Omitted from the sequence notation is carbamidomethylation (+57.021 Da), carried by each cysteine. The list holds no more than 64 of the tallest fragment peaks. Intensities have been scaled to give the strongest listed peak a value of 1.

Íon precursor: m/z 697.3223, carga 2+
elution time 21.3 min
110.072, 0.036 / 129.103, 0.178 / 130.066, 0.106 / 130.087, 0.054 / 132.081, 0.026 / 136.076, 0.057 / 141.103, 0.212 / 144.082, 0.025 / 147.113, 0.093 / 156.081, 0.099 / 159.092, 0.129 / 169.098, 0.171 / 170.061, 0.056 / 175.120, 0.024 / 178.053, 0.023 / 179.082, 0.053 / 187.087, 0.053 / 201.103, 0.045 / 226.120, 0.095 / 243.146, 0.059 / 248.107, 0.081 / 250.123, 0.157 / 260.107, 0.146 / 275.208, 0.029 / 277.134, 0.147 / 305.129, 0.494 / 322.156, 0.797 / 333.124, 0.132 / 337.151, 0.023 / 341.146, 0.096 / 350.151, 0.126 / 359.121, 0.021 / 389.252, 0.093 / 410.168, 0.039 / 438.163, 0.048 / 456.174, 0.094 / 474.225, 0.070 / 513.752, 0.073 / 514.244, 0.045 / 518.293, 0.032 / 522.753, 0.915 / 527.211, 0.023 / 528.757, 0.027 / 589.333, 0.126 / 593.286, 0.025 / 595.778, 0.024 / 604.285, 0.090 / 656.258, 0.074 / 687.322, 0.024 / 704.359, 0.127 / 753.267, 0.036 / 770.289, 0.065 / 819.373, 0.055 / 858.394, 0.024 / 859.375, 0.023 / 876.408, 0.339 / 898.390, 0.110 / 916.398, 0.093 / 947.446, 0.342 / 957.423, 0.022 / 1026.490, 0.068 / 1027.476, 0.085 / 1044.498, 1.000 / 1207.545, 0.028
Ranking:
1) WYPAGDDAENKK, near certain, 99%
Calculated monoisotopic mass: 1392.6310 Da | Mass error: -0.7 ppm | Cleavages seen: 10 of 11 | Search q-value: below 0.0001 | Species: Gibberella zeae | Order not fixed by the main ion series: G5-D6
Peak assignments:
- y1, 147.113
- y2, 275.208
- y3, 389.252
- y4, 518.293
- y5, 589.333
- y6, 704.359
- y8, 876.408
- y9, 947.446
- y9++, 474.225
- y10, 1044.498
- y10++, 522.753
- y11++, 604.285
- b2, 350.151
- y1-H2O, 129.103
- y1-NH3, 130.087
- y8-H2O, 858.394
- y8-NH3, 859.375
- y10-H2O, 1026.490
- y10-NH3, 1027.476
- y10-H2O++, 513.752
- y10-NH3++, 514.244
- a2, 322.156
- int(PA-CO), 141.103
- int(PA), 169.098
- int(PAG), 226.120
- int(NK), 243.146
- int(PAGD), 341.146
- int(AGDD), 359.121
- int(PAGDD), 456.174
- int(PAGDDA), 527.211
- imm. Y, 136.076
- imm. W, 159.092

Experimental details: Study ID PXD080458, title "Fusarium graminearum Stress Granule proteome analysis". Species sampled: Fusarium graminearum. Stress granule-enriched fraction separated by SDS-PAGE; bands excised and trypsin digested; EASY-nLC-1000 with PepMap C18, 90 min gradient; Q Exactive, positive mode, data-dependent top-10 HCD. The sample: extract: stress granule-enriched fraction. The proteins underwent trypsin digestion. Recorded on Q Exactive.